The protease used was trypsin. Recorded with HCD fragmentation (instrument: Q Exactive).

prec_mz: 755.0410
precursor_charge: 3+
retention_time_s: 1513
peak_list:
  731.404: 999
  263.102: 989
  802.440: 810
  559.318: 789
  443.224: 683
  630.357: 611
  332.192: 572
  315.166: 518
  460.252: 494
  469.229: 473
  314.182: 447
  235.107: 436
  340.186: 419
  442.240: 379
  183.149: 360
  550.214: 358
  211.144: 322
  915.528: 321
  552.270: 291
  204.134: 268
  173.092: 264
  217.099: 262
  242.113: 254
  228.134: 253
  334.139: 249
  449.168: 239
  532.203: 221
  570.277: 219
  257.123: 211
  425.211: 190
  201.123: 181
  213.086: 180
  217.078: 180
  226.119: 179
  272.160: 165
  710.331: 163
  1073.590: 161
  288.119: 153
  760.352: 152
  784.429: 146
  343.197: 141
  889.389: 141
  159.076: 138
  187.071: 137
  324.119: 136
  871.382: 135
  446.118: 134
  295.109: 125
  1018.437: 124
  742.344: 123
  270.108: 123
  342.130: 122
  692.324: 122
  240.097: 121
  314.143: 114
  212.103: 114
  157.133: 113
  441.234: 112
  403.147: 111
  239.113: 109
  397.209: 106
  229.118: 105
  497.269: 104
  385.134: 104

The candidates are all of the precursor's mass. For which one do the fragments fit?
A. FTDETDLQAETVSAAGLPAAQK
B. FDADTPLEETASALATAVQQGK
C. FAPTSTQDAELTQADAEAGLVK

B fits best. Matched b and y ions: 0 for A, 16 for B and 1 for C.

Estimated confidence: 99%
Assigned peaks:
mz,ion
731.404,y7
263.102,b2
802.440,y8
559.318,y5
443.224,y4-NH3
630.357,y6
332.192,y3
315.166,y3-NH3
460.252,y4
469.229,internal PLEE
314.182,y3-H2O
235.107,a2
340.186,internal PLE
442.240,y4-H2O
183.149,internal PL-CO
550.214,b5
211.144,internal PL
915.528,y9
204.134,y2
173.092,internal TA
228.134,internal VQ
334.139,b3
449.168,b4
532.203,b5-H2O
570.277,internal PLEET
257.123,internal QQ
272.160,internal SAL
1073.590,y11
288.119,internal ADT
760.352,b7
784.429,y8-H2O
343.197,internal ASAL
889.389,b8
159.076,internal AS
187.071,internal DA
871.382,b8-H2O
1018.437,b9
742.344,b7-H2O
270.108,internal ADT-H2O
314.143,internal QQG
441.234,internal TPLE
403.147,internal DADT